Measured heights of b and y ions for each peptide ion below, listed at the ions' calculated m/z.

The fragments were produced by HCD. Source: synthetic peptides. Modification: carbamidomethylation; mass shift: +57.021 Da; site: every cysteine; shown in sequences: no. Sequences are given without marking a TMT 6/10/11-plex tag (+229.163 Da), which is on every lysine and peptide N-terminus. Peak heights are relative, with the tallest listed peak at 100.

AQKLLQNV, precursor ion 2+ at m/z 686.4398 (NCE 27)
232.129 8 y(2)
301.207 16 b(1)
360.188 9 y(3)
429.266 7 b(2)
450.308 24 b(4) 2+
472.311 6 y(6) 2+
473.272 3 y(4)
506.850 46 b(5) 2+
570.879 100 b(6) 2+
586.356 2 y(5)
627.900 80 b(7) 2+
786.524 3 b(3)
899.608 5 b(4)
943.614 3 y(6)
1012.692 8 b(5)
1071.672 6 y(7)
1140.750 2 b(6)

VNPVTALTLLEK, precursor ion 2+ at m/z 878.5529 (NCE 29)
329.239 82 b(1)
376.276 63 y(1)
443.282 100 b(2)
505.318 32 y(2)
540.334 3 b(3)
618.402 31 y(3)
639.403 31 b(4)
714.437 4 y(11) 2+
731.486 19 y(4)
740.450 21 b(5)
811.488 22 b(6)
832.534 32 y(5)
924.572 29 b(7)
945.618 26 y(6)
1016.655 26 y(7)
1025.619 14 b(8)
1117.703 30 y(8)
1138.703 12 b(9)
1216.771 4 y(9)
1251.787 14 b(10)
1313.824 79 y(10)
1380.830 24 b(11)
1427.867 61 y(11)

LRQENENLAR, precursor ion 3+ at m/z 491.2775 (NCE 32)
175.119 66 y(1)
246.156 13 y(2)
250.181 16 b(2) 2+
314.211 4 b(3) 2+
343.254 8 b(1)
358.688 1 y(6) 2+
359.240 13 y(3)
378.732 19 b(4) 2+
435.753 10 b(5) 2+
473.283 29 y(4)
499.355 7 b(2)
500.275 27 b(6) 2+
557.296 100 b(7) 2+
565.289 3 y(9) 2+
602.326 17 y(5)
613.838 62 b(8) 2+
649.357 56 b(9) 2+
716.369 24 y(6)
756.457 2 b(4)
845.411 7 y(7)
973.470 7 y(8)
999.542 1 b(6)
1113.585 5 b(7)

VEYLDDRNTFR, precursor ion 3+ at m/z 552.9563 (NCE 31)
175.119 7 y(1)
329.239 2 b(1)
347.193 17 y(5) 2+
404.707 100 y(6) 2+
423.235 1 y(3)
458.281 7 b(2)
537.278 4 y(4)
560.795 2 b(7) 2+
600.294 4 y(9) 2+
617.817 2 b(8) 2+
621.345 9 b(3)
664.815 2 y(10) 2+
668.341 5 b(9) 2+
734.429 3 b(4)
741.875 6 b(10) 2+
849.456 41 b(5)
964.482 4 b(6)